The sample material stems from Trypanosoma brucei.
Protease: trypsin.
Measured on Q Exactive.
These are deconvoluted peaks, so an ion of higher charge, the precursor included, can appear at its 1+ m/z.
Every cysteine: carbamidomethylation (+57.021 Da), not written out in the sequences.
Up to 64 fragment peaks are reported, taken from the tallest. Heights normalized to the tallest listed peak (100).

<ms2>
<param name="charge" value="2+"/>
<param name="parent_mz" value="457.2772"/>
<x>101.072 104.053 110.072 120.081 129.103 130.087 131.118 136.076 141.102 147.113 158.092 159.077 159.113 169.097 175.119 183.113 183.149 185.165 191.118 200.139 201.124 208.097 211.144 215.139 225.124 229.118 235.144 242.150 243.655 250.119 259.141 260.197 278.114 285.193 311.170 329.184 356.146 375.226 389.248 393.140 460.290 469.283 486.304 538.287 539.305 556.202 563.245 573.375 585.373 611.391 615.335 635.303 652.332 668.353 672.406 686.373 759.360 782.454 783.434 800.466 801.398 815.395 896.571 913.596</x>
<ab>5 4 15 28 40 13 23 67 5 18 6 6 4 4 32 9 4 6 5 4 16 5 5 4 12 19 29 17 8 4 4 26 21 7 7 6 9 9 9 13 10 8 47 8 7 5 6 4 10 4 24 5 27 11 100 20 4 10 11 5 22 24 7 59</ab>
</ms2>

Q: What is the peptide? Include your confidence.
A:
1) LQSVPLTR (99%)

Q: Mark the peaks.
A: immonium Q at 101.072; y1-NH3 at 158.092; y1 at 175.119; b2-NH3 at 225.124; y4-NH3^2 at 235.144; b2 at 242.150; y4^2 at 243.655; y2-NH3 at 259.141; b3-H2O at 311.170; b3 at 329.184; y3 at 389.248; y4-NH3 at 469.283; y4 at 486.304; y5 at 585.373; y6 at 672.406; y7-H2O at 782.454; y7-NH3 at 783.434; y7 at 800.466

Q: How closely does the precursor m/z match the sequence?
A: m/z calculated: 457.2769. Resulting error: +0.6 ppm.

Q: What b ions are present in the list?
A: b2 and b3.